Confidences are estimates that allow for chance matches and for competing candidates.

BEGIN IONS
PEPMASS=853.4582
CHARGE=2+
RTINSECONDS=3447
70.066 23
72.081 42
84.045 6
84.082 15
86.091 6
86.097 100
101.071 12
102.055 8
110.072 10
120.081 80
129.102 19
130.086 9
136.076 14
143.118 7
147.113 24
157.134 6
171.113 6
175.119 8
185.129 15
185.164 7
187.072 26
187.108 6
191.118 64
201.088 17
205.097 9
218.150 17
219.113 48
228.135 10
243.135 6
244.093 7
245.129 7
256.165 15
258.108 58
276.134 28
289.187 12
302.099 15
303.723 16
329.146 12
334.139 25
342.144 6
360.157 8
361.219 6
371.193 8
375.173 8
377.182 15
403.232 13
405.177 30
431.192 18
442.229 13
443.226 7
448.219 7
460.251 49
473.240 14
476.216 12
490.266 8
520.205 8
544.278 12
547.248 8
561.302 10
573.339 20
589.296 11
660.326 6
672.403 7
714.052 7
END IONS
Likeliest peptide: AFGEALAVQM[Oxidation]VIGNAAK
Estimated confidence: 0.90
Alternative assignments: none found
Molecular formula: C75H124N20O23S | Calculated monoisotopic mass: 1704.8869 Da | Bonds covered: 12 of 16 | Neutral mass: 1704.902 Da | Residues whose order the peaks leave open: A1-F2, A7-M10
Interpreted peaks:
72.081 → Imm-V
84.045 → Imm-E-H2O
84.082 → Imm-K-NH3
86.097 → Imm-L/I
101.071 → Imm-Q
102.055 → Imm-E
120.081 → Imm-F
129.102 → y(1)-H2O
130.086 → y(1)-NH3
143.118 → int. AV-CO
147.113 → y(1)
157.134 → int. AL-CO
171.113 → int. AV
185.129 → int. AL
187.072 → int. GE
191.118 → a(2)
201.088 → int. EA
205.097 → int. FG
218.150 → y(2)
219.113 → b(2)
228.135 → int. VQ
256.165 → int. ALA
258.108 → int. GEA
276.134 → b(3)
289.187 → y(3)
334.139 → int. FGE
371.193 → int. GEAL
375.173 → int. VQM[Oxidation]
377.182 → a(4)
403.232 → y(4)
405.177 → b(4)
443.226 → y(5)-NH3
448.219 → a(5)
460.251 → y(5)
476.216 → b(5)
561.302 → a(6)
573.339 → y(6)
589.296 → b(6)
672.403 → y(7)

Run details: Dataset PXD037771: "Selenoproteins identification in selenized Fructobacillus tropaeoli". The sample comes from Fructobacillus tropaeoli. Recorded for this sample: strain: CRL 2034; material: cell-free extract; medium: MRSf; time: 24 h growth; extract: size-exclusion chromatography selenium peak fraction, trypsin digest. Digestion enzyme: trypsin. MS/MS on Q Exactive HF, fragmentation by HCD.